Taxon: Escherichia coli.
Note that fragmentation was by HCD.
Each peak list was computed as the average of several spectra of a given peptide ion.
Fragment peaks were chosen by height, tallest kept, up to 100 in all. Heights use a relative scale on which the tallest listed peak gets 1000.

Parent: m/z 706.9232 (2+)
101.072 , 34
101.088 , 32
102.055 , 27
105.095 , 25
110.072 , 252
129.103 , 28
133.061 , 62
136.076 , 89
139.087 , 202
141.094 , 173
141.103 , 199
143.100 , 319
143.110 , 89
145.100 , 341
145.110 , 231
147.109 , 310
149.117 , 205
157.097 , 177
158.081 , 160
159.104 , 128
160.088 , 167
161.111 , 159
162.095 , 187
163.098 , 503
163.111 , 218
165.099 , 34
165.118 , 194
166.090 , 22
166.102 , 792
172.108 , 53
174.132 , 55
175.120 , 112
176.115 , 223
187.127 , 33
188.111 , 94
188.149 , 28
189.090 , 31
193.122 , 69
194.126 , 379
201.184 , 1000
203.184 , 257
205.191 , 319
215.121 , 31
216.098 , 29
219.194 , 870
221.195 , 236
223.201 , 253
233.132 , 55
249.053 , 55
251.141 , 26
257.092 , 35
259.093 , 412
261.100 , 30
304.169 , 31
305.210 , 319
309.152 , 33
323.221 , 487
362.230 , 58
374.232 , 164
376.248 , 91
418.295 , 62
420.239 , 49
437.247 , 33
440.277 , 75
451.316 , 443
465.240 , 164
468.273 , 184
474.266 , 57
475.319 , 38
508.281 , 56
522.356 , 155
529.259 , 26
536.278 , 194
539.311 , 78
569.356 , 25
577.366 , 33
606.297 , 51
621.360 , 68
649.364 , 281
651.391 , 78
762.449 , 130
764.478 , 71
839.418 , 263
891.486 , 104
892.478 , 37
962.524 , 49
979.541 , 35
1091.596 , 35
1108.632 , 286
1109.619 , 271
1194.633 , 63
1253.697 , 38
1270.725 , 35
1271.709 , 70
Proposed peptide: [+304.2054]-C[+57.0215]ALIEAK[+304.2054], 90%
Chemical formula: C48[13C]14H109N15[15N]2O17S | Calculated mass: 1411.8318 Da | Explained intensity: 16% | Source protein: Glutathione reductase (gor, P06715) | Location: 30-36 | Protein's organism: Escherichia coli
What each peak is: 451.32 [y1+], 522.36 [y2+], 651.39 [y3+], 764.48 [y4+], 465.24 [b1+], 536.28 [b2+], 649.36 [b3+], 762.45 [b4+], 891.49 [b5+], 962.52 [b6+], 374.23 [y4-NH3++], 437.25 [a1+], 508.28 [a2+], 621.36 [a3+], 102.06 [Imm-E], 305.21 [whole tag], 892.48 [b5+ 13C]